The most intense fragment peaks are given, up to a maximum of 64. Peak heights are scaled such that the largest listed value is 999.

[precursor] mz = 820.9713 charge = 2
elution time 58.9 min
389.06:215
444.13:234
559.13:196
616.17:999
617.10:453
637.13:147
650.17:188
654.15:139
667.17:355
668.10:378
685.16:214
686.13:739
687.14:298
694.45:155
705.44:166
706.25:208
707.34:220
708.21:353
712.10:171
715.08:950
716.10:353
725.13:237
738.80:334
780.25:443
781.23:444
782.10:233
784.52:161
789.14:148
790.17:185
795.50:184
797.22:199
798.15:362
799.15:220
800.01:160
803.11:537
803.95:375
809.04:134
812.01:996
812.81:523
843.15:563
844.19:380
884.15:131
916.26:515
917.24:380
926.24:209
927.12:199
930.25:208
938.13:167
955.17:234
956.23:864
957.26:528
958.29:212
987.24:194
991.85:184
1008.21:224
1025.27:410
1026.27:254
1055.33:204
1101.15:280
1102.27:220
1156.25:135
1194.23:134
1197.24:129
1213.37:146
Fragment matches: 444.13 (y4), 559.13 (y5 +D), 616.17 (y6 +G), 715.08 (y7 +V), 843.15 (y8 +Q), 956.23 (y9 +L), 1055.33 (y10 +V), 1156.25 (y11 +T), 1213.37 (y12 +G), 685.16 (b7), 798.15 (b8 +L), 926.24 (b9 +Q), 1025.27 (b10 +V), 1197.24 (b12 +GD), 667.17 (b7-H2O), 668.10 (b7-NH3), 1008.21 (b10-NH3), 812.01 (precursor-H2O++), 617.10 (y6 isotope), 716.10 (y7 isotope), 799.15 (b8 isotope), 844.19 (y8 isotope), 957.26 (y9 isotope), 1026.27 (b10 isotope)
Rank 1: IVNTGTVLQVGDGIVR [99%]
Modifications: none
Formula: C71H125N21O23
Calculated monoisotopic mass: 1639.9257 Da
Precursor mass error: +1.4 ppm
Bonds covered: 9 of 15
Precursor neutral mass: 1639.928 Da
Order taken from the database: I1-T4, G13-R16

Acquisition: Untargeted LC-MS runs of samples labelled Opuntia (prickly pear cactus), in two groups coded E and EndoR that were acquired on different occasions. Proteins were cut into peptides with trypsin. Method used for fragmentation: CID. Expect fragment mass errors of up to 0.5 m/z.